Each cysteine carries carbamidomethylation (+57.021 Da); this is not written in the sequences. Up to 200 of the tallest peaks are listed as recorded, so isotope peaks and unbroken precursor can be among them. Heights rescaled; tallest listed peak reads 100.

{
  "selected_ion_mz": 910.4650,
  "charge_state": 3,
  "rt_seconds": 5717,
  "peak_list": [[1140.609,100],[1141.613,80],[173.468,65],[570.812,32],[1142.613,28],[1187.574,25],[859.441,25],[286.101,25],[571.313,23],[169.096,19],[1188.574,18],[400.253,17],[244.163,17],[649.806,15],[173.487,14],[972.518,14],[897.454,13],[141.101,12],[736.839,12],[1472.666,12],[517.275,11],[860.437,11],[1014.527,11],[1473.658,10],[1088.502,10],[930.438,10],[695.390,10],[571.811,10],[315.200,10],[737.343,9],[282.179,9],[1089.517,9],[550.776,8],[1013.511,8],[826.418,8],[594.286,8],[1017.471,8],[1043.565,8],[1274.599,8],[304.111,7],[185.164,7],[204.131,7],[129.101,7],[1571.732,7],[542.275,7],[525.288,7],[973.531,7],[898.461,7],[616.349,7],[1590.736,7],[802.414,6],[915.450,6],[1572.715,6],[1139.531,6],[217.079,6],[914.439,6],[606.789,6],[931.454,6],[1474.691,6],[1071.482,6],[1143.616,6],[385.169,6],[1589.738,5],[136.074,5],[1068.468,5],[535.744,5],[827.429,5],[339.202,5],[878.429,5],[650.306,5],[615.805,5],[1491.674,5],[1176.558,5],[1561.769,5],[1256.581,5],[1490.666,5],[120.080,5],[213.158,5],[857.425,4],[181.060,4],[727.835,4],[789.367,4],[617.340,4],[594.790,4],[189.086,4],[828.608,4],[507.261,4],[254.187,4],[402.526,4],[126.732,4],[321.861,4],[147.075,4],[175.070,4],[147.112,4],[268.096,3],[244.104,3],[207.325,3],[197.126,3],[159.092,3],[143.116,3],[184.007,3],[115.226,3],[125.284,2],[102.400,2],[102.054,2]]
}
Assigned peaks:
ion	m/z
y1 +K	147.11
y2 +P	244.16
y3 +A	315.20
y5 +AM	517.28
y6 +V	616.35
y7 +W	802.41
y8 +G	859.44
y9 +L	972.52
y10 +A	1043.57
y11 +P	1140.61
y11++	570.81
b2 +SS	175.07
b8	930.44
b9 +S	1017.47
b10 +A	1088.50
b11 +V	1187.57
b11++	594.29
b12 +S	1274.60
b14 +ES	1490.67
b15 +V	1589.74
y1-H2O	129.10
b10-NH3	1071.48
b10-H2O++	535.74
b12-H2O	1256.58
b14-H2O	1472.67
b14-H2O++	736.84
b15-H2O	1571.73
b15-NH3	1572.72
a2	147.08
internal PA-CO	141.10
internal PA	169.10
internal SE-CO	189.09
internal VP	197.13
internal SE	217.08
internal GW	244.10
internal PAL	282.18
internal SES-H2O	286.10
internal SES	304.11
internal PALG	339.20
immonium E	102.05
immonium F	120.08
immonium W	159.09
y11++ 13C	571.31
y11++ 13C2	571.81
b11++ 13C	594.79
b14-H2O++ 13C	737.34
y8 13C	860.44
y11 13C	1141.61
y11 13C2	1142.61
y11 13C3	1143.62
b11 13C	1188.57
b14-H2O 13C	1473.66
b14 13C	1491.67
b15 13C	1590.74
Top hit: SSPFFNHLSAVSESVPALGWVAMAPK - 0.99
Matched intensity: 65% | Bond coverage: 17 of 25 | Residues the ladder does not order: P3-L8, E13-S14, A22-M23

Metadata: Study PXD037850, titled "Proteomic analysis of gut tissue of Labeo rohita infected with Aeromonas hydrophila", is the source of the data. Source organism: Labeo rohita. Recorded for this sample: material: intestine tissue; treatment: vehicle (PBS injection); time: 48 hours post infection. Enzyme: trypsin. The mass spectrometer used was Orbitrap Fusion, with HCD as the fragmentation method.